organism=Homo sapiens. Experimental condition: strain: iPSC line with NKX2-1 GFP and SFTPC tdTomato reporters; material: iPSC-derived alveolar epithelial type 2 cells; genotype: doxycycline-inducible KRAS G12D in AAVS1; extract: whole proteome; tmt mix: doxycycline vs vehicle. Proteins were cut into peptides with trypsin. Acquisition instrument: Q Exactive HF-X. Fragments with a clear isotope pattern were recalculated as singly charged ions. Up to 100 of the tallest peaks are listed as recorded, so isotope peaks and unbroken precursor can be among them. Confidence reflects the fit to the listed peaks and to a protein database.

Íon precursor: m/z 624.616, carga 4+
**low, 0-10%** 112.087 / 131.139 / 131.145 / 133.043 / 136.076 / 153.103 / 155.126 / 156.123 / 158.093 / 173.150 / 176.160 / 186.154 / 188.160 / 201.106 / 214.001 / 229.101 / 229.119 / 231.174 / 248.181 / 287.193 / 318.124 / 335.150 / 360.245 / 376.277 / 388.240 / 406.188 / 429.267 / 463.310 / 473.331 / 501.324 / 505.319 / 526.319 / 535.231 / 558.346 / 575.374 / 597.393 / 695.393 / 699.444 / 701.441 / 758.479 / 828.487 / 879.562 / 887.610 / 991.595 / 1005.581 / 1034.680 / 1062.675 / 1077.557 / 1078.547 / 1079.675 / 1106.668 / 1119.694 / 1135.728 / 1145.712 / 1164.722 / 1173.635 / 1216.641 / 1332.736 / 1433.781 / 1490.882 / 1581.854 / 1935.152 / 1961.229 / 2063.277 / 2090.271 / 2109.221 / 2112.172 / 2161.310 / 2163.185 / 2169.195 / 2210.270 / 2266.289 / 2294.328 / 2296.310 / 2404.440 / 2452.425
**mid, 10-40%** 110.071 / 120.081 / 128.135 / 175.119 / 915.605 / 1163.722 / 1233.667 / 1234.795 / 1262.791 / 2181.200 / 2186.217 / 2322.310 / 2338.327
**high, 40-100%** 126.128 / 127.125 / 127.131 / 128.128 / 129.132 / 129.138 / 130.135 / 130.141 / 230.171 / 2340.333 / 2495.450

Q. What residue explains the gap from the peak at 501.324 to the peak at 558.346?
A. Subtraction gives 57.022, which matches the residue mass of glycine (G) (57.021).

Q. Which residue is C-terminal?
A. Arginine, written R.

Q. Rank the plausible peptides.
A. [TMT6plex]-GTLGK[TMT6plex]FTVPMLK[TMT6plex]EAC[Carbamidomethyl]R
P(correct): 0.99

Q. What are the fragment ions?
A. precursor (2495.450) | tag reporter (127.131) | tag reporter (129.132) | tag reporter (128.128) | tag reporter (127.125) | tag reporter (126.128) | tag reporter (130.141) | tag reporter (129.138) | whole tag (230.171) | tag reporter (130.135) | y8 (1233.667) | tag reporter (128.135) | b7 (1163.722) | y1 (175.119) | b8 (1262.791) | b5 (915.605) | imm(F) (120.081) | a8 (1234.795) | b6 (1062.675) | y3 (406.188) | b13 (2090.271) | a7 (1135.728) | b7-H2O (1145.712) | a6 (1034.680) | b2 (388.240) | y8-NH3 (1216.641) | whole tag iso1 (231.174) | b12 (1961.229) | b10 (1490.882) | y9 (1332.736) | imm(R-NH3) (112.087) | b4 (558.346) | y10 (1433.781) | b3 (501.324) | b1 (287.193) | y1-NH3 (158.093) | a5 (887.610) | PMLK[TMT6plex]E internal (828.487) | y4 (535.231) | a2 (360.245) | a3 (473.331) | imm(C(cam)) (133.043) | PMLK[TMT6plex] internal (699.444) | b14 (2161.310) | tag reporter (131.145) | y6 (1005.581) | tag reporter (131.139) | y2-NH3 (318.124) | b7 iso1 (1164.722) | y2 (335.150)

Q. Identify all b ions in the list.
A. b1, b2, b3, b4, b5, b6, b7, b8, b10, b12, b13 and b14.